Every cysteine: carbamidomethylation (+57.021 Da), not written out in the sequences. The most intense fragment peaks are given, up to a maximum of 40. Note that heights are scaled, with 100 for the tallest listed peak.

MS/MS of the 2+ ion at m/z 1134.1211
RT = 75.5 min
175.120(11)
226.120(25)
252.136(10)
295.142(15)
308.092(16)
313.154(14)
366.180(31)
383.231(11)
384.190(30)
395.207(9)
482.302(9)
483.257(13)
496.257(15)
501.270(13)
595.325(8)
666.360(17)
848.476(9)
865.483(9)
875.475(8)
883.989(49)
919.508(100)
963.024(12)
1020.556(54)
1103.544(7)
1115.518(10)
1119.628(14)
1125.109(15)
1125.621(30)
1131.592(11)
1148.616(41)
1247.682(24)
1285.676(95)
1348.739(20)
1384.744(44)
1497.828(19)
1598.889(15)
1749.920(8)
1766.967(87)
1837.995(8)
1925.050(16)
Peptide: ATAVSAPATLVHQTPGVAVTGYR
Chance of being right: 99%
Modified residues: none
Chemical formula: C100H163N29O31
Mass error: +9.1 ppm
Intensity explained: 84%
Cleavages seen: 15 of 22
Source protein: Uncharacterized protein (8025896, B7P7W2)
Taxon: Ixodes scapularis
Order not fixed by the main ion series: A1-V4, P7-A8, P15-V17, G21-Y22
Identified fragments: 175.120 is y1; 226.120 is b3-H2O; 383.231 is internal PATL; 384.190 is internal QTPG; 395.207 is y3; 482.302 is internal PATLV; 483.257 is b6-H2O; 496.257 is y4; 501.270 is b6; 595.325 is y5; 666.360 is y6; 865.483 is b10-H2O; 875.475 is y17-NH3^2; 883.989 is y17^2; 919.508 is y9; 963.024 is y19^2; 1020.556 is y10; 1119.628 is b12; 1125.109 is p-H2O^2; 1131.592 is y11-NH3; 1148.616 is y11; 1247.682 is b13; 1285.676 is y12; 1348.739 is b14; 1384.744 is y13; 1497.828 is y14; 1598.889 is y15; 1766.967 is y17; 1837.995 is y18; 1925.050 is y19

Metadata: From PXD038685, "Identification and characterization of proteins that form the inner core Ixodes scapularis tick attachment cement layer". Species in the dataset: Ixodes scapularis and Oryctolagus cuniculus. Sample details: extract: urea protein extract, trypsin digest. The proteins underwent trypsin digestion. Data acquired on Q Exactive HF.